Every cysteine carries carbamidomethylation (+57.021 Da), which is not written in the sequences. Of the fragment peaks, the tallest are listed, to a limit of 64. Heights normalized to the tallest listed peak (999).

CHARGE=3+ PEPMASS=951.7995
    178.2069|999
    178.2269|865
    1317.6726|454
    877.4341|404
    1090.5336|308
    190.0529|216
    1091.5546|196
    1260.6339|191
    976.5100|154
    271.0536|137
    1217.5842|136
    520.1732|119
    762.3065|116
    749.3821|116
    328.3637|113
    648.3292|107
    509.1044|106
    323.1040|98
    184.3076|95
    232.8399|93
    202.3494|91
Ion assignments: 648.3292 (y6); 749.3821 (y7 +T); 877.4341 (y8 +Q); 976.5100 (y9 +V); 1090.5336 (y10 +N); 1260.6339 (y12 +GL); 1317.6726 (y13 +G); 190.0529 (b1 +[+42.0106]-M[+15.9949]); 520.1732 (b4 +ENS)
Putative peptide: [+42.0106]-M[+15.9949]ENSQLCK[+114.0429]LFIGGLNVQTSESGLR, 90%
Molecular formula: C119H197N35O42S2
Backbone bonds with an ion: 9 of 23
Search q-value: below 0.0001
Protein match: Heterogeneous nuclear ribonucleoprotein A0 (HNRNPA0, Q13151)
Residues: 1-24
Protein's organism: Homo sapiens
Observed mass: 2852.377 Da
Order not fixed by the main ion series: E2-S4, Q5-I11, G13-L14, S19-R24

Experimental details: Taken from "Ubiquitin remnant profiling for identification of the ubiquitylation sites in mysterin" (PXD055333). Taxon: Homo sapiens. Conditions of this sample: strain: HEK293T; material: cells; genotype: mysterin ATPase mutant (K2426A/K2775A) overexpression; extract: K-ε-GG ubiquitin remnant peptide enrichment. The protease here was trypsin. MS instrument: Orbitrap Fusion Lumos | fragmentation: HCD.